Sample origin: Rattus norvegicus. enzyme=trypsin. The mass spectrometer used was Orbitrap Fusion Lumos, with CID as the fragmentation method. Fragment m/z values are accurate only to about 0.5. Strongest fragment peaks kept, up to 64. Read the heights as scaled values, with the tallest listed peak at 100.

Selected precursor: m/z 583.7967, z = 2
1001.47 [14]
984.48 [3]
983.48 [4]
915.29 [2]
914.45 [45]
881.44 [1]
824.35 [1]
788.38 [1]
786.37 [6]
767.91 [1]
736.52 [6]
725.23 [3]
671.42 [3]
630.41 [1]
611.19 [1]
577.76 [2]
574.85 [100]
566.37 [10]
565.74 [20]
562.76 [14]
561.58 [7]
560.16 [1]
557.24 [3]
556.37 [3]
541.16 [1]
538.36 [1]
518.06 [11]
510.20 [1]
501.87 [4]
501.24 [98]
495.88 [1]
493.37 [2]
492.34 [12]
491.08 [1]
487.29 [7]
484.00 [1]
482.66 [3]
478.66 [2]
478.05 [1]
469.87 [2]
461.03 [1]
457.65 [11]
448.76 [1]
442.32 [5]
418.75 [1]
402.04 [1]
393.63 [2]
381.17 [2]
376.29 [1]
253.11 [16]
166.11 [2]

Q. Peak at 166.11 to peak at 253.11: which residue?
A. Gap of 87.00 observed, consistent with residue mass 87.03 for serine (S).

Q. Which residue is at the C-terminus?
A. F = phenylalanine.

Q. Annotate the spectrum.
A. y1 166.11, y2 253.11, y3 381.17, b2 442.32, b3 556.37, prec-H2O++ 574.85, b4 671.42, y6 725.23, b5 786.37, b6 914.45, b6 isotope 915.29, b7-H2O 983.48, b7 1001.47

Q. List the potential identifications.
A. [+229.1629]-IVNDDQSF (confidence 0.99)

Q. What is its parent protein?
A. Dihydropyrimidinase-related protein 2 (Dpysl2, P47942), residues 24 to 31; the same sequence is also encoded elsewhere (other genes: 2).

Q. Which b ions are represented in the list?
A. b2, b3, b4, b5, b6 and b7.